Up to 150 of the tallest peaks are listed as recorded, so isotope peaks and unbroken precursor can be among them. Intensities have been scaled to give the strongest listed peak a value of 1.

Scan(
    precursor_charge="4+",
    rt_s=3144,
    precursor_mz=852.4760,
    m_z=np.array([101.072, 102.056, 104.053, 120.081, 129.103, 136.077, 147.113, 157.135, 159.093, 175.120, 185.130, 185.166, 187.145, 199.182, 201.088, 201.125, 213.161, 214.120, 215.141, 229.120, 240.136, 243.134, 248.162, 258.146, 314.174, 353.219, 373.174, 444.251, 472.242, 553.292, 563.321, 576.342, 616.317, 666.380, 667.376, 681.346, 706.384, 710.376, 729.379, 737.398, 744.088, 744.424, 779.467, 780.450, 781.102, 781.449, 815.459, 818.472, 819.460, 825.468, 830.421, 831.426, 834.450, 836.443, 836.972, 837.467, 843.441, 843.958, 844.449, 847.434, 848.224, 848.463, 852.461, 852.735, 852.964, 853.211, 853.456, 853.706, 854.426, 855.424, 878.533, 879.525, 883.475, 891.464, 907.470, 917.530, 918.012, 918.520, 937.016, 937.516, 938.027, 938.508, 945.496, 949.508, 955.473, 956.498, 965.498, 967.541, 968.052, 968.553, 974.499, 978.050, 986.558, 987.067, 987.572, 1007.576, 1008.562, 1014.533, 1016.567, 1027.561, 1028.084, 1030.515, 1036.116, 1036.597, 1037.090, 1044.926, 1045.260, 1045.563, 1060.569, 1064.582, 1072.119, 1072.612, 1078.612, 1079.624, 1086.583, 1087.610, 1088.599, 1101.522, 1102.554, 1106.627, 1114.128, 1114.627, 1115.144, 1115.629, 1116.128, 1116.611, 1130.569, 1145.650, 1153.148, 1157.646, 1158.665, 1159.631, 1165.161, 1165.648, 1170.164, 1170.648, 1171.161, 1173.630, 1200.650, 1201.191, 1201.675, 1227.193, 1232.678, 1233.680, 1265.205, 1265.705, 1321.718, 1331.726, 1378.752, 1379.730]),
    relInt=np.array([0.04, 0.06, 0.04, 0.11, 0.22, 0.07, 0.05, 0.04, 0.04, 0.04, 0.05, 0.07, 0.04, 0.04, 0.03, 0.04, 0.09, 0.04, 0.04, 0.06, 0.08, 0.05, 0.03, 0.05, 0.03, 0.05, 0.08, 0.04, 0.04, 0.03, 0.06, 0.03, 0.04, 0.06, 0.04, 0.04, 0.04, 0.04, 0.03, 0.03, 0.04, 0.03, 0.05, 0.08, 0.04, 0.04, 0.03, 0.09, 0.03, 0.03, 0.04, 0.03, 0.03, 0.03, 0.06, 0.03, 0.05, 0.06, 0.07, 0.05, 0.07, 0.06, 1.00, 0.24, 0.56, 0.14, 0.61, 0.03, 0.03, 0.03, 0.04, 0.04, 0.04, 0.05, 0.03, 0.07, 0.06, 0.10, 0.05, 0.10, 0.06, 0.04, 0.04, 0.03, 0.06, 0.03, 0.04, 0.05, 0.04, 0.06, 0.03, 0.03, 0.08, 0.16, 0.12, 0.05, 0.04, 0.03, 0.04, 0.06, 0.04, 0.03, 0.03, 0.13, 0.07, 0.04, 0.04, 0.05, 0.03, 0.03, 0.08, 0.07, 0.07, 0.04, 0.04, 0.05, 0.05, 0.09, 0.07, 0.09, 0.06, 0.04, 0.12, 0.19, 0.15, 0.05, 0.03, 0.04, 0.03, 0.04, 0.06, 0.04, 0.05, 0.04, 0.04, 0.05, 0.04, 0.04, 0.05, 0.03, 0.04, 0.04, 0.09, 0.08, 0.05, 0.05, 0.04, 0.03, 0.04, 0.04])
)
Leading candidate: SGMNELKITKEEIVDALRVVLLTSGM[Oxidation]PAFTK
Estimated confidence: 0.60
Measured neutral mass: 3405.875 Da
What each peak is: 147.113 y1+; 248.162 y2+; 563.321 y5+; 854.426 y8+; 955.473 y9+; 918.012 y17++; 967.541 y18++; 1088.599 y20++; 1153.148 y21++; 974.499 b9+; 616.317 b11++; 737.398 b13++; 844.449 b15++; 1014.533 b18++; 1170.164 b21++; 780.450 b21+++; 129.103 y1-H2O+; 891.464 y9-CH4SO+; 956.498 b9-H2O+; 848.224 precursor-NH3++++; 852.461 precursor++++; 102.056 immonium E; 104.053 immonium M; 120.081 immonium F; 855.424 y8+ 13C; 918.520 y17++ 13C
Likely interfering peptide: SGLDVSDIVLEALASSK (2+), giving 258.146 b3+; 373.174 b4+; 472.242 b5+; 576.342 y6+; 917.530 y9+; 1145.650 y11+; 1232.678 y12+

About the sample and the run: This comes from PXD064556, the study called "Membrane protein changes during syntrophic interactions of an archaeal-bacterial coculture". Species listed for the study: Nitratidesulfovibrio vulgaris str. Hildenborough and Methanococcus maripaludis S2. The protease used was trypsin. Recorded with HCD fragmentation (instrument: Orbitrap Exploris 480).